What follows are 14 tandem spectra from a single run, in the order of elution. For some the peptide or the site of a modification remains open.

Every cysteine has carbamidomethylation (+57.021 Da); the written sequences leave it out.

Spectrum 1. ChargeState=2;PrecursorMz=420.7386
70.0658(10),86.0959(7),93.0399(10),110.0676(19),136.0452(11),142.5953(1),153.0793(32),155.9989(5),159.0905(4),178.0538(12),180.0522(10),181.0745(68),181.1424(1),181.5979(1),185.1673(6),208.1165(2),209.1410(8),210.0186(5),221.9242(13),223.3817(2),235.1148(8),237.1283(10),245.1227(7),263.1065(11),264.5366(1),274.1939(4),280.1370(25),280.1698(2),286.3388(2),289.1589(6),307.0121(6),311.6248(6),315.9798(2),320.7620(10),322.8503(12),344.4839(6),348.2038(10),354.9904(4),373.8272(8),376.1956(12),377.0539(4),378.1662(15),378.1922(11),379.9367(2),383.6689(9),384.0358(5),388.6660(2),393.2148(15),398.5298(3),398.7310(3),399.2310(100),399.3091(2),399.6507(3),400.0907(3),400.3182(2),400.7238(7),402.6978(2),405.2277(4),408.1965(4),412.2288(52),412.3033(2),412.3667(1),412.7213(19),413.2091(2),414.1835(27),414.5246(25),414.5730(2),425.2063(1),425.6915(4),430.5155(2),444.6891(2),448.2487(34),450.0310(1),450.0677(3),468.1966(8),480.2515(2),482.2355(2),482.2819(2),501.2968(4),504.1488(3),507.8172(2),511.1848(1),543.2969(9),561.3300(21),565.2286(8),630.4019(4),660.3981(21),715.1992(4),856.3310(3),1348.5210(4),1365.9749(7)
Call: (+43.01)-HVISSVR
Posterior probability: 85%
Also possible: anything else (15%)
Chemical formula: C35H61N13O11
Error: +1.5 ppm
Intensity explained: 17%
Bonds covered: 4 of 6
Species: Haloferax mediterranei
Neutral mass: 839.463 Da
Peak identities:
imm L/I 86.0959
imm H 110.0676
b2 280.1370
b3 393.2148
y4 448.2487
b4 480.2515
y5 561.3300
y6 660.3981

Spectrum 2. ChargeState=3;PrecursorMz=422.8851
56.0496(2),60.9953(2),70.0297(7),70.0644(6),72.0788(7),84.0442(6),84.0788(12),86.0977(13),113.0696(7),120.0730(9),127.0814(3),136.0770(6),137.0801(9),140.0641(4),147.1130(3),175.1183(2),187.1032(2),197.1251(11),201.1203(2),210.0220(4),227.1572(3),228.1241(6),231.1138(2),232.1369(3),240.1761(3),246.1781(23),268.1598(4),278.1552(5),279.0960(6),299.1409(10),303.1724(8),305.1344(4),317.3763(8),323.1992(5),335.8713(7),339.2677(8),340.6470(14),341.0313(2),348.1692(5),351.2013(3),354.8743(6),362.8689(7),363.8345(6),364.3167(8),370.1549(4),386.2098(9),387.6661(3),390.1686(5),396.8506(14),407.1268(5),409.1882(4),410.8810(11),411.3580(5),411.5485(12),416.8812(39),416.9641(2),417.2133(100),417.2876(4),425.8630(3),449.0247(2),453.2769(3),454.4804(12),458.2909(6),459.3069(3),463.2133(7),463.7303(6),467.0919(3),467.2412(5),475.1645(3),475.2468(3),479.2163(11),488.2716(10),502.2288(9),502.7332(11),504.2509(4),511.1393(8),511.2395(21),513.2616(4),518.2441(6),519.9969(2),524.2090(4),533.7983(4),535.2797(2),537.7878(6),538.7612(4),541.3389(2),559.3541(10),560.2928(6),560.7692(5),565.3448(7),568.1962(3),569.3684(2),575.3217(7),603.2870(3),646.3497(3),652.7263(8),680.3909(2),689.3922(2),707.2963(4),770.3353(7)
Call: no reliable match
Neutral mass: 1265.633 Da

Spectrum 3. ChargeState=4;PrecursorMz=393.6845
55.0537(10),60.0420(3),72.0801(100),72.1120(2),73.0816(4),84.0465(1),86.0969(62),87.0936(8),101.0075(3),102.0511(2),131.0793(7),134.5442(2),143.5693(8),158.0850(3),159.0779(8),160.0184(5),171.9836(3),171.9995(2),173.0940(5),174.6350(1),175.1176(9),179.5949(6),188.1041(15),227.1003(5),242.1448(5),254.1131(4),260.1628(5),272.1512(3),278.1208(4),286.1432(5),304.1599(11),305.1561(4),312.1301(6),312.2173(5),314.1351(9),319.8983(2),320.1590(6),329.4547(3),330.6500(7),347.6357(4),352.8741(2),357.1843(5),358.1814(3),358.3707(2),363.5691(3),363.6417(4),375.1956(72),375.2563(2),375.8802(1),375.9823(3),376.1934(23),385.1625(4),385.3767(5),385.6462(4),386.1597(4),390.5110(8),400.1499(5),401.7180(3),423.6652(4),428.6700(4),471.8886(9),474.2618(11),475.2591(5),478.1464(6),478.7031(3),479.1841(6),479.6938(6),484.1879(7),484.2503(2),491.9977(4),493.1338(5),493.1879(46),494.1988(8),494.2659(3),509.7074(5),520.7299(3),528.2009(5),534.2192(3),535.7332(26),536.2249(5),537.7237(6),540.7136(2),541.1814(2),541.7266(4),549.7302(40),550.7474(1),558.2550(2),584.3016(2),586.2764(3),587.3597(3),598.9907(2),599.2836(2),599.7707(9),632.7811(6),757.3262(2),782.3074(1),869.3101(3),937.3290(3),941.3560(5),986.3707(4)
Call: SALAATTDSELVAER with a calcium ion in place of two protons (+37.947 Da); the site is not settled
Posterior probability: 90%
Also possible: none
Species: Haloferax mediterranei
Neutral mass: 1570.709 Da
Peak identities:
imm V 72.0801
imm L/I 86.0969
a2 131.0793
b2 159.0779
y1 175.1176
y3²⁺ 188.1041
y2 304.1599
y3-H2O 357.1843
y3 375.1956
y4 474.2618
y8²⁺ 478.7031
y5 587.3597

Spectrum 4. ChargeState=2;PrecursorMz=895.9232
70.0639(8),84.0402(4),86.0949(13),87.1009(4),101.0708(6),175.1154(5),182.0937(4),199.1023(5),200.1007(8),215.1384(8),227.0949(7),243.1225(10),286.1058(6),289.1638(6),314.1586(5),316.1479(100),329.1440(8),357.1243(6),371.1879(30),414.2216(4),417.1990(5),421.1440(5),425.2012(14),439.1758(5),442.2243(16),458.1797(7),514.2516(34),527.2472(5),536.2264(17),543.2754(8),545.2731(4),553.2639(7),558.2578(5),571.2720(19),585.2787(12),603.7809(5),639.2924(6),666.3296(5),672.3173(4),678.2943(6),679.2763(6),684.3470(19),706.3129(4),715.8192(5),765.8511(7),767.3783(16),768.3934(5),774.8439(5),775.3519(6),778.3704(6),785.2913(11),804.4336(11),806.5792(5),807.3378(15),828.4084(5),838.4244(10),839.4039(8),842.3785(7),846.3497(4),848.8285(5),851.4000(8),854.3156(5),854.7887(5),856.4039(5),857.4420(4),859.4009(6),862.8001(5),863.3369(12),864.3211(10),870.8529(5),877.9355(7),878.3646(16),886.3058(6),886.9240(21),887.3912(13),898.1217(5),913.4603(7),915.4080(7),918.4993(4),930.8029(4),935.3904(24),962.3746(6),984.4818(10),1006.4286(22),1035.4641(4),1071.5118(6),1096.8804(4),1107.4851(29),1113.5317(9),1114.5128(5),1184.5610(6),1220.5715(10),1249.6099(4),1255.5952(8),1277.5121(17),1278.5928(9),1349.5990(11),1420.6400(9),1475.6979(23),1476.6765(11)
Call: unassigned
Neutral mass: 1789.832 Da

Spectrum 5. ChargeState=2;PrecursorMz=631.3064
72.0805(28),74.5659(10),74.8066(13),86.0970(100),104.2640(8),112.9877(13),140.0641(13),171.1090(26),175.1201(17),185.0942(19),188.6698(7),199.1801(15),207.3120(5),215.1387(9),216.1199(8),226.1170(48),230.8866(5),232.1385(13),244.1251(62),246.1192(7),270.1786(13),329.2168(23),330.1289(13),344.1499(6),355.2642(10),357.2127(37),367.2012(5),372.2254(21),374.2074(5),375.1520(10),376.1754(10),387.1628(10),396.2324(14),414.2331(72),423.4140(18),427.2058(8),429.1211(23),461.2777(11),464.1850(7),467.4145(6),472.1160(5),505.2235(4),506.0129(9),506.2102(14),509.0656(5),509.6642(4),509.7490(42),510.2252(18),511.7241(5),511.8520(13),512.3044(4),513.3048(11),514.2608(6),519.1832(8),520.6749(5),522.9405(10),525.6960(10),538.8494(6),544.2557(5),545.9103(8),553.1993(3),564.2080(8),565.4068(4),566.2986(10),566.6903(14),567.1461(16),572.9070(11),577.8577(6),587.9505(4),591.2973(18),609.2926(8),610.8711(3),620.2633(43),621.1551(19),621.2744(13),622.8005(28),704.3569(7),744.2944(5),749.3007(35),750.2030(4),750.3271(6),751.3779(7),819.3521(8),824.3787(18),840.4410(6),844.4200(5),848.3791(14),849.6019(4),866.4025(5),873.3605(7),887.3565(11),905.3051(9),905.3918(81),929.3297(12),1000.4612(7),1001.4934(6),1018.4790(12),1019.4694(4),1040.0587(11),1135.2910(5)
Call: (+43.01)-SILGVEDSDAGR
Posterior probability: 90%
Also possible: none
Chemical formula: C50H84N16O22
Error: +2.9 ppm
Intensity explained: 49%
Bonds covered: 8 of 11
Species: Haloferax mediterranei
Neutral mass: 1260.598 Da
Peak identities:
imm V 72.0805
imm L/I 86.0970
y1 175.1201
b2-H2O 226.1170
y2 232.1385
b2 244.1251
int. LGV 270.1786
a3 329.2168
b3 357.2127
y7²⁺ 375.1520
b4 414.2331
y10²⁺ 509.7490
b5 513.3048
y6 620.2633
prec-NH3²⁺ 622.8005
y7 749.3007
b8 844.4200
y8 848.3791
y9 905.3918
y10-H2O 1000.4612
y10 1018.4790

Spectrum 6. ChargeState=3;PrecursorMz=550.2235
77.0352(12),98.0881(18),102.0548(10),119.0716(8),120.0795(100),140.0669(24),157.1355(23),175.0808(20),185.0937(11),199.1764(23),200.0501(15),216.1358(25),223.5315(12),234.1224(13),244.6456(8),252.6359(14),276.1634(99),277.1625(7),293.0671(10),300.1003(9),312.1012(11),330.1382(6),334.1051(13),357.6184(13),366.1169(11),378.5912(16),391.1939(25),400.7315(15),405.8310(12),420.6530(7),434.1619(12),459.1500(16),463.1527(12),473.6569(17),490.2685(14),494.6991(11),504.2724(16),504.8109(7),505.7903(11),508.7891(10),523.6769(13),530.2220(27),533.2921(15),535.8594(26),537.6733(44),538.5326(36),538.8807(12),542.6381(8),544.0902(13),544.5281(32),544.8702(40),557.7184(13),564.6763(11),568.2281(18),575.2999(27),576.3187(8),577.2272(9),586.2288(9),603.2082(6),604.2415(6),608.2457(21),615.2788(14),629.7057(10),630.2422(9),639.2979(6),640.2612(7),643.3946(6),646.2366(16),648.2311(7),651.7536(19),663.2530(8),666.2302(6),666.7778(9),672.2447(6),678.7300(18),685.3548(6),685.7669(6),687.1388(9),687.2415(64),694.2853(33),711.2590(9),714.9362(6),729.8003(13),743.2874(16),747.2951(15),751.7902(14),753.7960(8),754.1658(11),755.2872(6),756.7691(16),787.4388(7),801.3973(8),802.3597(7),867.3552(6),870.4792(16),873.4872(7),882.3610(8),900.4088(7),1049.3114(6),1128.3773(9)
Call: FNGDTGEWEALDTR plus a calcium ion in place of two protons (+37.947 Da), site not determined
Posterior probability: 40%
Also possible: anything else (60%)
Neutral mass: 1647.649 Da
Peak identities:
imm E 102.0548
imm F 120.0795
a2 234.1224
y2 276.1634
y3 391.1939
b4 434.1619
y4 504.2724
y9²⁺ 557.7184
y10²⁺ 608.2457

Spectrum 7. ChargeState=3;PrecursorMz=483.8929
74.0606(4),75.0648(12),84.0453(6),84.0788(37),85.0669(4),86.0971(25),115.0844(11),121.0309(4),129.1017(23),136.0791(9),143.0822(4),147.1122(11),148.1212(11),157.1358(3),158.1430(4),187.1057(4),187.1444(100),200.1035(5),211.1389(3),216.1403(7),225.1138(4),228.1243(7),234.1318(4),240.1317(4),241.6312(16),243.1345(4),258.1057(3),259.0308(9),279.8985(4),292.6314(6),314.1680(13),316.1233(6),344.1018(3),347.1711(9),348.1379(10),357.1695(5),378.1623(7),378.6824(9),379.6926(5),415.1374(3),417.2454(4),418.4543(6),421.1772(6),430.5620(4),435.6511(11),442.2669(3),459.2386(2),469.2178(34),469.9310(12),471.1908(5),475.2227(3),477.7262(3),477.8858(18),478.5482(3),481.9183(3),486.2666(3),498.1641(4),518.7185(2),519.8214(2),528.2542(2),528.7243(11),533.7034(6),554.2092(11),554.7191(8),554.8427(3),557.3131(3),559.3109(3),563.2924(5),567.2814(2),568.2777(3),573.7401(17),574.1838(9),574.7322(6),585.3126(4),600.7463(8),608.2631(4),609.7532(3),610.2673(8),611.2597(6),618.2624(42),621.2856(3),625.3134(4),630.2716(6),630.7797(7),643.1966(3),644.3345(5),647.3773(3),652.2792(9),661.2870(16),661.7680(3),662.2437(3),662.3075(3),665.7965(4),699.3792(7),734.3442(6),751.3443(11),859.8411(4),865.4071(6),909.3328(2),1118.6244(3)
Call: no reliable match
Neutral mass: 1448.657 Da

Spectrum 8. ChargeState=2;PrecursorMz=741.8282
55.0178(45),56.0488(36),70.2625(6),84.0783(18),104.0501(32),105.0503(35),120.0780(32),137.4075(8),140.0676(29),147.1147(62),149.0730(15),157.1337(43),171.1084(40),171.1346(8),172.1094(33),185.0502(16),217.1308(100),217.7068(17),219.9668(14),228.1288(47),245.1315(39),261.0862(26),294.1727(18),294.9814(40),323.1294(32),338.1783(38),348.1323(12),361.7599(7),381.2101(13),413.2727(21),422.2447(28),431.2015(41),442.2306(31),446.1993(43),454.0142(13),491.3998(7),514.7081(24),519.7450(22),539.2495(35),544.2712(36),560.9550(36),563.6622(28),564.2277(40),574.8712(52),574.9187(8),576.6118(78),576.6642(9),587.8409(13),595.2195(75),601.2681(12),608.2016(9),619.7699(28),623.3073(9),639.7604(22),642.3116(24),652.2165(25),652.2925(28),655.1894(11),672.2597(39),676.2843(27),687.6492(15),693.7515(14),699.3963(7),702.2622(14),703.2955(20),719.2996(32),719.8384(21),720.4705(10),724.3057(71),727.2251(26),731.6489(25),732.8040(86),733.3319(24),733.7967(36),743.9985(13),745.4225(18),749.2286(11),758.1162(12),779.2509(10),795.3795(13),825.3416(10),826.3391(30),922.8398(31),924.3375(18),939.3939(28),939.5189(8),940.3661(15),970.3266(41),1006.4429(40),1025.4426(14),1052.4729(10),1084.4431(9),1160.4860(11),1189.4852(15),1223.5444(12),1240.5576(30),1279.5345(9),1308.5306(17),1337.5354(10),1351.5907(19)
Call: MLADNLSGDYSFK with a sodium ion in place of a proton (+21.982 Da); the site is not settled
Posterior probability: 90%
Also possible: none
Neutral mass: 1481.642 Da
Peak identities:
imm M 104.0501
imm F 120.0780
y1 147.1147
b2 245.1315
y3 381.2101
b4 431.2015
y4 544.2712
y11²⁺ 619.7699
prec-NH3²⁺ 733.3319
y7 825.3416
b9 939.3939
y9 1052.4729
b10-H2O 1084.4431
b11 1189.4852
y12 1351.5907

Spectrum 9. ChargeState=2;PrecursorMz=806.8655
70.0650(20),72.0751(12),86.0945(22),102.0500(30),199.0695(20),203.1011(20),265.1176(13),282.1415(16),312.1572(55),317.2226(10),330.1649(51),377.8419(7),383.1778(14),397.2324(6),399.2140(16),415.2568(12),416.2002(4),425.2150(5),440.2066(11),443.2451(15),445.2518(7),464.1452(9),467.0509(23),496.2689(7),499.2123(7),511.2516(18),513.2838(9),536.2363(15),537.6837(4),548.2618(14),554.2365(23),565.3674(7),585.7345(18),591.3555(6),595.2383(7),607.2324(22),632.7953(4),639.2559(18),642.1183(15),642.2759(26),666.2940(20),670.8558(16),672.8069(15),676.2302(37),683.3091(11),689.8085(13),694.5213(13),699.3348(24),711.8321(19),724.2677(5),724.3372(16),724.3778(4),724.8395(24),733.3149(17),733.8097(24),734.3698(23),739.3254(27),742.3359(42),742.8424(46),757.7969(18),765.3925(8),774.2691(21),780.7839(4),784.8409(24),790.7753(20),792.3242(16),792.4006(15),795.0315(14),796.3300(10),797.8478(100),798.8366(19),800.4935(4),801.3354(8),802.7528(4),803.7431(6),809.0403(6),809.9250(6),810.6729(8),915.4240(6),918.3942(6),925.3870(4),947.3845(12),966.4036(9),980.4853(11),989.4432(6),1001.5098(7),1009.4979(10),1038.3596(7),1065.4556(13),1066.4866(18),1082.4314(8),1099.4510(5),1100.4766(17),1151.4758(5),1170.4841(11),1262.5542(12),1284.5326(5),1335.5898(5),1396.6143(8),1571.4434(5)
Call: ESIIAGDIEVPTTTE and a calcium ion in place of two protons (+37.947 Da), position not fixed by the fragments
Posterior probability: 40%
Also possible: anything else (60%)
Neutral mass: 1611.716 Da
Peak identities:
imm P 70.0650
imm L/I 86.0945
b2-H2O 199.0695
b3-H2O 312.1572
b3 330.1649
a4 415.2568
b4 443.2451
b5-H2O 496.2689
y5 548.2618
prec-H2O²⁺ 797.8478
b9 966.4036
y10 1099.4510
y11 1170.4841

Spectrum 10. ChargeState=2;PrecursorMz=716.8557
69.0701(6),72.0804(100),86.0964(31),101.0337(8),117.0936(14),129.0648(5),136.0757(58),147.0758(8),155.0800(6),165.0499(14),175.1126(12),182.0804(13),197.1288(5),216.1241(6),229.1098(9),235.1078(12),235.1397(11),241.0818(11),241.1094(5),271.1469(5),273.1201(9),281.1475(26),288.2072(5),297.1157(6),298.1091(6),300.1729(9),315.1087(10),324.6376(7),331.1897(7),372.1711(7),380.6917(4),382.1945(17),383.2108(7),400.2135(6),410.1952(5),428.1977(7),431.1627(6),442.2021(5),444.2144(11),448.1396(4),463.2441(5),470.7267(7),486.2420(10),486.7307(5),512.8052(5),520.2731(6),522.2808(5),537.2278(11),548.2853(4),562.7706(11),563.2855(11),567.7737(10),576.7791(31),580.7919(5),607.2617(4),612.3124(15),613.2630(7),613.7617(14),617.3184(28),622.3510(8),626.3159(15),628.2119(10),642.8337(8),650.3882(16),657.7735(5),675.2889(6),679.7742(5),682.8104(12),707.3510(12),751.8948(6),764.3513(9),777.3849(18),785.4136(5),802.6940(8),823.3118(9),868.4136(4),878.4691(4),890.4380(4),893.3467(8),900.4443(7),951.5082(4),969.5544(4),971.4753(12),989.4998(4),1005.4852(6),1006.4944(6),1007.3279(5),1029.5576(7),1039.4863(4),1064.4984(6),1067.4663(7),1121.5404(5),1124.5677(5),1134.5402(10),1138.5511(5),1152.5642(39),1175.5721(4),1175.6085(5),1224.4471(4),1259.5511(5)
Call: no reliable match
Neutral mass: 1431.697 Da

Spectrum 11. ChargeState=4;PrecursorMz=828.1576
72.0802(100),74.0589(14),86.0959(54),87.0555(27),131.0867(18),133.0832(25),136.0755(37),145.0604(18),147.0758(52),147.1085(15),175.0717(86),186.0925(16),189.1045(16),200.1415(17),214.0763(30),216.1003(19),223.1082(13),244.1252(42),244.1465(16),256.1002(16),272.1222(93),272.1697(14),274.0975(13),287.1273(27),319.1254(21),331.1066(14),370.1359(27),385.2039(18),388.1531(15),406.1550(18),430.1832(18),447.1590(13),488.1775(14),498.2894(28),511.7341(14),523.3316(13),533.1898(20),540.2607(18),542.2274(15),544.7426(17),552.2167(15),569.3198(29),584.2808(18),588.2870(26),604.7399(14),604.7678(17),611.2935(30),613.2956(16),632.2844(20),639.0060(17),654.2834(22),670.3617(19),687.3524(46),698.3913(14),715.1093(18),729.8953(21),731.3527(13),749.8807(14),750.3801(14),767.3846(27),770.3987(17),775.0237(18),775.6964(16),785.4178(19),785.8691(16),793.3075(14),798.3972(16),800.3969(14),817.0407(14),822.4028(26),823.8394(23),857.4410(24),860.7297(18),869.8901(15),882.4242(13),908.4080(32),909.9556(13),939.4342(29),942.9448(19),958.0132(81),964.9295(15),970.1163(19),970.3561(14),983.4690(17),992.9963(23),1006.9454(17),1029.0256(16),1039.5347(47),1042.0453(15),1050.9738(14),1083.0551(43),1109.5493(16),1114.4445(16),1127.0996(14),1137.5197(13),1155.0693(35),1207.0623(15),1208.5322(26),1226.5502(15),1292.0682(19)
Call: N(+0.98)GVILATGGLGQVYDHTTNAVANTGDGVAMAYR selected as M+2
Posterior probability: 50%
Also possible: anything else (50%)
Neutral mass: 3308.601 Da (M+2 peak)
Peak identities:
imm V 72.0802
imm T 74.0589
imm L/I 86.0959
imm N 87.0555
imm Y 136.0755
a2 145.0604
a3 244.1252
b3 272.1222
b4 385.2039
b5 498.2894
y10-H2O²⁺ 511.7341
y4 540.2607
b6 569.3198
y12-NH3²⁺ 604.7678
y5 611.2935
y12²⁺ 613.2956
y7 767.3846
y8 882.4242
y9 939.4342
b20-H2O²⁺ 983.4690
b21²⁺ 1042.0453
y11-NH3 1137.5197
y12-NH3 1208.5322

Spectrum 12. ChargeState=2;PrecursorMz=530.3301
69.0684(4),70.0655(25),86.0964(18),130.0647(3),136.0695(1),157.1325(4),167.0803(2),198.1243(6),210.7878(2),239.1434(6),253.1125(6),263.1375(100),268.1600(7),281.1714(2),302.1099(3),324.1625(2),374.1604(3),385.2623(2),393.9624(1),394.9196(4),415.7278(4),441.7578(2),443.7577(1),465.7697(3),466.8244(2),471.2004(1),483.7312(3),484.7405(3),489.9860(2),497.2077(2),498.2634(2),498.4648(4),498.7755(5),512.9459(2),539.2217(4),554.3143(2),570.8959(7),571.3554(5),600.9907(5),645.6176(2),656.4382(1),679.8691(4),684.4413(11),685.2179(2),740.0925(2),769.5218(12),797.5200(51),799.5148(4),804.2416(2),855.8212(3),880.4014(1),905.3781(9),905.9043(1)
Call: no peptide assigned
Neutral mass: 1058.646 Da

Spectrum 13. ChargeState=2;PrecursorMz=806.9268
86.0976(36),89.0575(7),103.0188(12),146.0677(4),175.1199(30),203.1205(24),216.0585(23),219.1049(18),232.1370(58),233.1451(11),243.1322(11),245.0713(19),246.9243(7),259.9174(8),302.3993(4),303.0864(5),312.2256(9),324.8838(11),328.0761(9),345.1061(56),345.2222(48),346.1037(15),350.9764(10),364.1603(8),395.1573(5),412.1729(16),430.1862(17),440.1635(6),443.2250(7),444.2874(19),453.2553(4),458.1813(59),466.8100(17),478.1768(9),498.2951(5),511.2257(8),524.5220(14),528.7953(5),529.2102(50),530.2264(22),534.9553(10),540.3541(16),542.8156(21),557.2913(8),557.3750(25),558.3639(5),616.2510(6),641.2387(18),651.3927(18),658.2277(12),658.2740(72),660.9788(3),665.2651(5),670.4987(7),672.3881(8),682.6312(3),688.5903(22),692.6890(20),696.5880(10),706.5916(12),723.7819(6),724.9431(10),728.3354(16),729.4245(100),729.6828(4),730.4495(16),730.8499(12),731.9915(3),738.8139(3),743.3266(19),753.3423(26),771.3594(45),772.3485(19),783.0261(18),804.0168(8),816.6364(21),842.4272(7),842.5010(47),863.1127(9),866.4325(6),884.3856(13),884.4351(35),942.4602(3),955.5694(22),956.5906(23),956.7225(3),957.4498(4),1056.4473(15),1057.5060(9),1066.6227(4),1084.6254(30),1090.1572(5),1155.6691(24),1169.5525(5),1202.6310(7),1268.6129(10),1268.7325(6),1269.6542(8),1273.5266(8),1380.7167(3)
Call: (+43.01)-GDELAELLGDLVIGR
Posterior probability: 85%
Also possible: anything else (15%)
Chemical formula: C69H117N19O25
Error: -4.8 ppm
Intensity explained: 56%
Bonds covered: 13 of 14
Species: Haloferax mediterranei
Neutral mass: 1611.839 Da
Peak identities:
imm L/I 86.0976
y1 175.1199
b2 216.0585
y2 232.1370
int. EL 243.1322
b3 345.1061
y3 345.2222
a4 430.1862
y4 444.2874
b4 458.1813
b5 529.2102
y5-NH3 540.3541
y10²⁺ 542.8156
y5 557.3750
b6 658.2740
y6 672.3881
y7 729.4245
b7-H2O 753.3423
b7 771.3594
y8 842.5010
b8-H2O 866.4325
b8 884.4351
y9 955.5694
y10-H2O 1066.6227
y10 1084.6254
y11 1155.6691
b11 1169.5525
b12 1268.6129
y12 1268.7325

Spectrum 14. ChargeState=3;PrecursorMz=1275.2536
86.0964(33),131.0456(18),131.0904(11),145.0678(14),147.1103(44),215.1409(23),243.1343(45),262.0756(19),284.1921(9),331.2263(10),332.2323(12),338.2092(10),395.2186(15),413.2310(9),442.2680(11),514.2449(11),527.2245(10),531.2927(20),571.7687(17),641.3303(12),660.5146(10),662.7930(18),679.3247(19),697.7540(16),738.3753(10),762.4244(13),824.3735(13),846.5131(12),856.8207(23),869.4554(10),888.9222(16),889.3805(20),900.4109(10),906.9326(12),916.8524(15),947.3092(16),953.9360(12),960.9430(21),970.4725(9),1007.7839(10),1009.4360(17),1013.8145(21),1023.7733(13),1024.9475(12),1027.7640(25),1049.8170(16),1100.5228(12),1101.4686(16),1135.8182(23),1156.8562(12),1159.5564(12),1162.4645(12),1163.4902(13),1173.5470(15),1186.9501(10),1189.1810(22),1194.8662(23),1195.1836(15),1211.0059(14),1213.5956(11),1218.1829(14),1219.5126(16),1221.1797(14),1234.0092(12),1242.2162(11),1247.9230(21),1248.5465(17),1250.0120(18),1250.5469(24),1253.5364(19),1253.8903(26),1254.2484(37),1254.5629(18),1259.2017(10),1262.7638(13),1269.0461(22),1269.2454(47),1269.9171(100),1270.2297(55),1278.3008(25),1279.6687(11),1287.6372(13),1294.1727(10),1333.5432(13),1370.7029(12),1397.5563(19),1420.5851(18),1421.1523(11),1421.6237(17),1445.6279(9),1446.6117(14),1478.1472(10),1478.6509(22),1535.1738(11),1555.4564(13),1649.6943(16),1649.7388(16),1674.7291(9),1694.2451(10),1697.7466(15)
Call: ELLGLDDIDDILGQIDEAAEM(+15.99)NVEQLEQEAEAIK plus a calcium ion in place of two protons (+37.947 Da), site not determined
Posterior probability: 40%
Also possible: anything else (60%)
Neutral mass: 3822.739 Da
Peak identities:
imm L/I 86.0964
y1 147.1103
a2 215.1409
b2 243.1343
b3-H2O 338.2092
y4-H2O 442.2680
b7-H2O 738.3753
b8 869.4554
y15²⁺ 888.9222
y31³⁺ 1156.8562
b11 1250.5469
prec-H2O³⁺ 1269.2454
y11 1287.6372
y26²⁺ 1478.1472
y26²⁺ M+1 1478.6509
y29²⁺ 1649.7388
y30-NH3²⁺ 1697.7466

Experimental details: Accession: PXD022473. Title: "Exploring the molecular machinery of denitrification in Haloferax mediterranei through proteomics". Sample origin: Haloferax mediterranei ATCC 33500. Sample details: strain: R-4 (ATCC 33500); material: membrane fraction (detergent micelles); genotype: wild type; treatment: anaerobic with 50 mM nitrate (denitrifying); time: 6 days anaerobic incubation; medium: 20% salt water with 0.5% yeast extract; extract: Triton X-100 solubilised membrane proteins; method: reversed-phase peptide LC, positive ESI QTOF, Auto MS/MS. The proteins underwent trypsin digestion. Spectra were acquired by CID fragmentation.